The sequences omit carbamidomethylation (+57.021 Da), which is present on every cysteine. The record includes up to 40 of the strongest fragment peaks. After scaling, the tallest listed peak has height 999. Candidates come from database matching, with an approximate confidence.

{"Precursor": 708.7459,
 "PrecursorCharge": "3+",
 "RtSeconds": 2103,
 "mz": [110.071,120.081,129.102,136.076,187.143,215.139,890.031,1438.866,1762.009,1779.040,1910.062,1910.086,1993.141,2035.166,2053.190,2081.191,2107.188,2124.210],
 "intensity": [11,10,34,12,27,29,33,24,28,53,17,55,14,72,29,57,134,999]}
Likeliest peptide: TIMPKDIQLARRIRGERA
Confidence in the match: possible, 60%
Alternative assignments: anything else (possible, 40%)
What each peak is:
ion	m/z
y12	1438.866
y15	1779.040
y15²⁺	890.031
y16	1910.086
b2	215.139
b17	2035.166
y15-NH3	1762.009
a2	187.143
prec	2124.210

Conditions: The sample analysed here came from Mus musculus. Prep note: protease digestion skipped. The instrument used was Q Exactive.